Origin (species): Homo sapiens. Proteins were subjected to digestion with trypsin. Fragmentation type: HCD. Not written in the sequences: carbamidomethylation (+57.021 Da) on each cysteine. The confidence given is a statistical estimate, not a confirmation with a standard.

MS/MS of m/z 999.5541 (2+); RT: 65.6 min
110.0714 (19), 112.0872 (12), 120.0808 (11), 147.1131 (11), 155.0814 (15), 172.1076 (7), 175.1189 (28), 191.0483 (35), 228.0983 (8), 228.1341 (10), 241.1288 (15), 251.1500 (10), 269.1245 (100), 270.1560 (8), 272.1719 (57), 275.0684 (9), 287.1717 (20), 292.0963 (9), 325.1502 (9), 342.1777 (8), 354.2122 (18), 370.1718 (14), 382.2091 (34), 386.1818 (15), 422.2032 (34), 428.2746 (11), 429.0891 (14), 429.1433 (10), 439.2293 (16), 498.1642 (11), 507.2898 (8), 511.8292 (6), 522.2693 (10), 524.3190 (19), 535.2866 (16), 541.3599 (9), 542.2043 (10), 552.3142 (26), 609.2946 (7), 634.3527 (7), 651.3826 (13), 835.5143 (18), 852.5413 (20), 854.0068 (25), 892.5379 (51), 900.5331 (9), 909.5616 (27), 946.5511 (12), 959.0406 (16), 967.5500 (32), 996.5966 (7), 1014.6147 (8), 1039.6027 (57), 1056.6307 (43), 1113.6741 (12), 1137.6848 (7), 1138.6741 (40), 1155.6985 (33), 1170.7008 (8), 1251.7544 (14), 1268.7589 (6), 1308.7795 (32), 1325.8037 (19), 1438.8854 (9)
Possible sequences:
1) [Carbamyl]-M[Oxidation]TPGNLGIVFGPTLLRPR (0.99)
Chemical formula: C89H148N26O24S
Monoisotopic mass: 1997.0881 Da
Intensity explained: 71%
Bonds covered: 12 of 17
Source protein: Rho GTPase-activating protein 45 (ARHGAP45, Q92619)
Residues: 925-942
Organism: Homo sapiens
Precursor neutral mass: 1997.094 Da
Labelled peaks: y1 = 175.1189, y2 = 272.1719, y3 = 428.2746, y4 = 541.3599, y7 = 852.5413, y8 = 909.5616, y9 = 1056.6307, y10 = 1155.6985, y12 = 1325.8037, y13 = 1438.8854, y16++ = 854.0068, b1 = 191.0483, b2 = 292.0963, y7-NH3 = 835.5143, y8-NH3 = 892.5379, y9-NH3 = 1039.6027, y10-H2O = 1137.6848, y10-NH3 = 1138.6741, y11-NH3 = 1251.7544, y12-NH3 = 1308.7795, b2-CH4SO = 228.0983, b3-CH4SO = 325.1502, b5-H2O = 542.2043, b6-CH4SO = 609.2946, parent-CH4SO++ = 967.5500, internal PG = 155.0814, internal NL = 228.1341, internal PGN = 269.1245, internal GNLG = 342.1777, internal TPGN = 370.1718, internal PGNL = 382.2091, internal PGNLG = 439.2293, internal PGNLGI = 552.3142, imm R-NH3 = 112.0872, imm F = 120.0808